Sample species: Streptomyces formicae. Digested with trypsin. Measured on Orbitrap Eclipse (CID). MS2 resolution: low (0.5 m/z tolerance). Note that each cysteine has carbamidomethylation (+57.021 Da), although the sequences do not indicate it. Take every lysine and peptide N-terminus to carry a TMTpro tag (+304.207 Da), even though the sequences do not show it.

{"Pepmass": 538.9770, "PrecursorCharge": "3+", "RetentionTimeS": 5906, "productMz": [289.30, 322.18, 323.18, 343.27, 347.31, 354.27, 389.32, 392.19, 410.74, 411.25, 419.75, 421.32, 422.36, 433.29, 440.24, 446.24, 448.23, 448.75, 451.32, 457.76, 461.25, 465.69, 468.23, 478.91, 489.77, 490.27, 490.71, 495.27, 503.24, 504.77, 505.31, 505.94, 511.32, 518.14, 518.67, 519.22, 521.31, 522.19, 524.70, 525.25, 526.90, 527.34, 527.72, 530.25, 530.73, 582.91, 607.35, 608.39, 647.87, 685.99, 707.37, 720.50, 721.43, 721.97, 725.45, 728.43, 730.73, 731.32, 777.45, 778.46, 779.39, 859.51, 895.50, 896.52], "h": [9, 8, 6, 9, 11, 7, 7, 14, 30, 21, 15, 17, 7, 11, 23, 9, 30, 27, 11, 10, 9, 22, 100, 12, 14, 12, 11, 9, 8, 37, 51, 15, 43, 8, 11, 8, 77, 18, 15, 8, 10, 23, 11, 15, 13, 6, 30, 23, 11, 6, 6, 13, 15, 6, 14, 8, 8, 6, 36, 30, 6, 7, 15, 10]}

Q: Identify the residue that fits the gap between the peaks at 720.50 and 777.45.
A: The peaks are 56.95 apart, matching glycine (G) with residue mass 57.02.

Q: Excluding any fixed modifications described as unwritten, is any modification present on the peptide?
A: No reportable modification.

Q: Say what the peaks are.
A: 322.18 [y2 +FR] | 421.32 [y3 +V] | 607.35 [y5 +AD] | 720.50 [y6 +I] | 777.45 [y7 +G] | 389.32 [y7²⁺] | 446.24 [y8²⁺ +L] | 725.45 [b4] | 895.50 [b6 +LG] | 448.23 [b6²⁺] | 504.77 [b7²⁺ +I] | 647.87 [b10²⁺ +ADV] | 707.37 [b4-H2O] | 896.52 [b6 M+1]

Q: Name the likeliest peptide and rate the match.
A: FATTLGIADVFR 0.99

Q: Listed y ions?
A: y2, y3, y5, y6, y7 and y8.

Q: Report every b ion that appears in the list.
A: b4, b6, b7 and b10.